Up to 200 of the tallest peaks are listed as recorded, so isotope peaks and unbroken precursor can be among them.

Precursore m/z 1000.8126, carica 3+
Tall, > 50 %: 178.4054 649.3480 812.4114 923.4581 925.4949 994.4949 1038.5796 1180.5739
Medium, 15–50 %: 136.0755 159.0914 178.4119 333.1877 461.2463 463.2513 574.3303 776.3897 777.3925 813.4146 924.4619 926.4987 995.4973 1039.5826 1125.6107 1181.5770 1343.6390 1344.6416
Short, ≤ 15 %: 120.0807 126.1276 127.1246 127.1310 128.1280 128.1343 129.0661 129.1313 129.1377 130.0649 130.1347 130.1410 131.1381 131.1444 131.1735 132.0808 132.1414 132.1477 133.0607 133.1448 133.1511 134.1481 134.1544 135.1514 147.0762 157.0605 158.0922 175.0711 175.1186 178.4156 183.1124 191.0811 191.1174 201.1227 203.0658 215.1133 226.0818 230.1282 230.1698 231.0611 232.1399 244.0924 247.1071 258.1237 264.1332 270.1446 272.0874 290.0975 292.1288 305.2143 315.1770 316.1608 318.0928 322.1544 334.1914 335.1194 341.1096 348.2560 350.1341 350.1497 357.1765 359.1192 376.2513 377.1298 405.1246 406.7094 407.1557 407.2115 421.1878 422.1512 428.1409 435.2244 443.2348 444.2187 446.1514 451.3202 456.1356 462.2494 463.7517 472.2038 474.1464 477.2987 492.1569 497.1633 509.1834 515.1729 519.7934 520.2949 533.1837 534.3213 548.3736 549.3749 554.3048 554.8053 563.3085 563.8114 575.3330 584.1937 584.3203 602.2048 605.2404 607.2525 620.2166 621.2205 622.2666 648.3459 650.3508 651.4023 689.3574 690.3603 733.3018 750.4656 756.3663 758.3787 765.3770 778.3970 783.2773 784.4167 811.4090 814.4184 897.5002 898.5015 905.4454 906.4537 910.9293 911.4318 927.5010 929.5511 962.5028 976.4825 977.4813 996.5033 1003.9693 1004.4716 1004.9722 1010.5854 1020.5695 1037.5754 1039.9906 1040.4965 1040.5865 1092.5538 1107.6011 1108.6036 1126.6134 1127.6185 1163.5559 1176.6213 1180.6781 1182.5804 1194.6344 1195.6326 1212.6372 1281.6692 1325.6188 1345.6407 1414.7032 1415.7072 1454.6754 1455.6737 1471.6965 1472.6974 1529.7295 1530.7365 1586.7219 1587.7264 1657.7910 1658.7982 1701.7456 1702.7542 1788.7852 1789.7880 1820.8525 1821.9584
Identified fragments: 120.0807 is imm. F, 126.1276 is reporter ion, 127.1246 is reporter ion, 127.1310 is reporter ion, 128.1280 is reporter ion, 128.1343 is reporter ion, 129.1313 is reporter ion, 129.1377 is reporter ion, 130.1347 is reporter ion, 130.1410 is reporter ion, 131.1381 is reporter ion, 131.1444 is reporter ion, 132.1414 is reporter ion, 132.1477 is reporter ion, 133.1448 is reporter ion, 133.1511 is reporter ion, 134.1481 is reporter ion, 134.1544 is reporter ion, 135.1514 is reporter ion, 136.0755 is imm. Y, 147.0762 is internal SS-CO, 157.0605 is internal SS-H2O, 158.0922 is y1-NH3, 159.0914 is imm. W, 175.0711 is internal SS, 175.1186 is y1, 183.1124 is internal LS-H2O, 201.1227 is internal LS, 203.0658 is internal SD, 215.1133 is y2-NH3, 230.1282 is internal WA-CO, 231.0611 is internal DD, 232.1399 is y2, 244.0924 is internal DQ, 258.1237 is internal WA, 264.1332 is internal QY-CO, 272.0874 is internal SSD-H2O, 290.0975 is internal SSD, 292.1288 is internal QY, 305.2143 is tag ion, 315.1770 is y3-H2O, 316.1608 is y3-NH3, 318.0928 is internal SDD, 322.1544 is internal YW-CO, 333.1877 is y3, 334.1914 is y3+i, 348.2560 is a1, 350.1341 is internal FSD, 350.1497 is internal YW, 357.1765 is internal DIQ, 359.1192 is internal DDQ, 376.2513 is b1, 377.1298 is internal SSSD, 405.1246 is internal SSDD, 407.1557 is internal DQY, 421.1878 is internal YWA, 443.2348 is y4-H2O, 444.2187 is y4-NH3, 446.1514 is internal SDDQ, 461.2463 is y4, 462.2494 is y4+i, 477.2987 is b2, 534.3213 is b3, 574.3303 is y5, 575.3330 is y5+i, 649.3480 is b4, 650.3508 is b4+i, 689.3574 is y6, 690.3603 is y6+i, 758.3787 is y7-H2O, 776.3897 is y7, 777.3925 is y7+i, 778.3970 is y7+2i, 784.4167 is a5, 812.4114 is b5, 813.4146 is b5+i, 814.4184 is b5+2i, 897.5002 is a6, 898.5015 is a6+i, 905.4454 is y8-H2O, 906.4537 is y8-H2O+i, 923.4581 is y8, 924.4619 is y8+i, 925.4949 is b6, 926.4987 is b6+i, 927.5010 is b6+2i, 976.4825 is y9-H2O, 977.4813 is y9-H2O+i, 994.4949 is y9, 995.4973 is y9+i, 996.5033 is y9+2i, 1010.5854 is a7, 1020.5695 is b7-H2O, 1038.5796 is b7, 1039.5826 is b7+i, 1040.5865 is b7+2i, 1107.6011 is b8-H2O, 1108.6036 is b8-H2O+i, 1125.6107 is b8, 1126.6134 is b8+i, 1127.6185 is b8+2i, 1163.5559 is y10-NH3, 1180.5739 is y10, 1181.5770 is y10+i, 1182.5804 is y10+2i, 1194.6344 is b9-H2O, 1195.6326 is b9-H2O+i, 1212.6372 is b9, 1281.6692 is b10-H2O, 1325.6188 is y11-H2O, 1343.6390 is y11, 1344.6416 is y11+i, 1345.6407 is y11+2i, 1414.7032 is b11, 1415.7072 is b11+i, 1454.6754 is y12-NH3, 1455.6737 is y12-NH3+i, 1471.6965 is y12, 1472.6974 is y12+i, 1529.7295 is b12, 1530.7365 is b12+i, 1586.7219 is y13, 1587.7264 is y13+i, 1657.7910 is b13, 1658.7982 is b13+i, 1701.7456 is y14, 1702.7542 is y14+i, 1788.7852 is y15, 1789.7880 is y15+i, 1820.8525 is b14
ID: (+304.21)-ATGDYLLSSSDDQYWAFSDIQTGR (confidence 0.99)
Precursor mass error: +1.7 ppm
Matched intensity: 84%
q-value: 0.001
From protein: Pre-mRNA-processing factor 19 (PRPF19, Q9UMS4)
Species: Homo sapiens
Neutral mass: 2999.416 Da
Specificity: one end was not made by the enzyme

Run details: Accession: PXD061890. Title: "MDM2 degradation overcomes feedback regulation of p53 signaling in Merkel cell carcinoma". Sample from Homo sapiens. Proteolysis: trypsin. Instrument and fragmentation method: Orbitrap Fusion Lumos, HCD.